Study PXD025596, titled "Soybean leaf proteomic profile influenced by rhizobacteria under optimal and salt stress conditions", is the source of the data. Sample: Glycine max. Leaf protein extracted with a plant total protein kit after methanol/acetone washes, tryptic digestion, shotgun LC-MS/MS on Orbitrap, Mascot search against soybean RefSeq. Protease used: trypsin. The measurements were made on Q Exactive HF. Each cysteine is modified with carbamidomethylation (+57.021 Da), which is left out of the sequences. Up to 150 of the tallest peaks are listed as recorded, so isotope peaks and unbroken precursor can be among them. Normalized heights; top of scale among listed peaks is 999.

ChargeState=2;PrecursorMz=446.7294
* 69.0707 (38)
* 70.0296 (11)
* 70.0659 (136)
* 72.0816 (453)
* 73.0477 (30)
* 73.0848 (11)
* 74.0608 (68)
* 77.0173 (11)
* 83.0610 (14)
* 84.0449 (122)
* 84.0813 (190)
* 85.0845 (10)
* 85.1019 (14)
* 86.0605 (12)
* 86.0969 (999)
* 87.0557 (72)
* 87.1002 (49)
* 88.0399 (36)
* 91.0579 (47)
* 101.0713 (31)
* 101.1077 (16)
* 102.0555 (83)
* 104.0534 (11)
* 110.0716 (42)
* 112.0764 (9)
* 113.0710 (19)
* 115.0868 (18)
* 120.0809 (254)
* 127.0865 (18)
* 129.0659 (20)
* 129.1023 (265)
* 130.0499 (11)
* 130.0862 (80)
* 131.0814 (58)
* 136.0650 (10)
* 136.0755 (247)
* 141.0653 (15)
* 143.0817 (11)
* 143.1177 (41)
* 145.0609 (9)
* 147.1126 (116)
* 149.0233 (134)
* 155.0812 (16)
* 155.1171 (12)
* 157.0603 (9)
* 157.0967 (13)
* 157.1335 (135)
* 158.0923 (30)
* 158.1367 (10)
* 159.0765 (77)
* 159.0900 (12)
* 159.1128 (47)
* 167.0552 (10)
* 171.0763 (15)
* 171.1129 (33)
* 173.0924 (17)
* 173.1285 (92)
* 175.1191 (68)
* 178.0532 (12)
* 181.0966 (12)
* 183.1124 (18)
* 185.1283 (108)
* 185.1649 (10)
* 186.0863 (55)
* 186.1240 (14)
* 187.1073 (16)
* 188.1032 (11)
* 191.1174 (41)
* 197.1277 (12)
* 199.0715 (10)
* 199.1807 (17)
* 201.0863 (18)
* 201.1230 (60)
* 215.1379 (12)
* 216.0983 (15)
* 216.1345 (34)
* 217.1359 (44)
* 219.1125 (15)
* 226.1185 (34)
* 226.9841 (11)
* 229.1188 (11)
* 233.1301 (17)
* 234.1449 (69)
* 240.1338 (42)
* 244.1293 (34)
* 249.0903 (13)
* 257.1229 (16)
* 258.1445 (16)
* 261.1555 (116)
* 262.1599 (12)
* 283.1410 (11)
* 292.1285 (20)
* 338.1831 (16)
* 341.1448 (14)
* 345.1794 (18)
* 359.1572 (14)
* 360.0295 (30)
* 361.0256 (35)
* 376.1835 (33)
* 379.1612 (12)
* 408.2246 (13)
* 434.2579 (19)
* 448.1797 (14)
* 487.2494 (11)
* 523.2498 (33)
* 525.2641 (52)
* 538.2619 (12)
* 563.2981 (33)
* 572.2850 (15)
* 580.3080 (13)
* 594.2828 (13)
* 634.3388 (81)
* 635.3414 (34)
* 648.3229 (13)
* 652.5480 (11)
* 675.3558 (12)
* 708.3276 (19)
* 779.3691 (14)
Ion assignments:
K-NH3 immonium: 84.0813
K-NH3 immonium M+1: 85.0845
L/I immonium: 86.0969
N immonium: 87.0557
L/I immonium M+1: 87.1002
D immonium: 88.0399
K immonium: 101.1077
F immonium: 120.0809
y1-H2O: 129.1023
y1-NH3: 130.0862
y1: 147.1126
a2: 157.1335
a2 M+1: 158.1367
b2: 185.1283
y2-NH3: 244.1293
internal ANA: 257.1229
y2: 261.1555
y2 M+1: 262.1599
y3-NH3: 359.1572
y3: 376.1835
internal NAFD: 448.1797
y4: 523.2498
y5: 594.2828
y6: 708.3276
y7: 779.3691
Likeliest peptide: IANAFDNK (confident)
PTMs: none; Molecular formula: C39H61N11O13; Mass error: -0.9 ppm; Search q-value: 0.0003; Measured neutral mass: 891.444 Da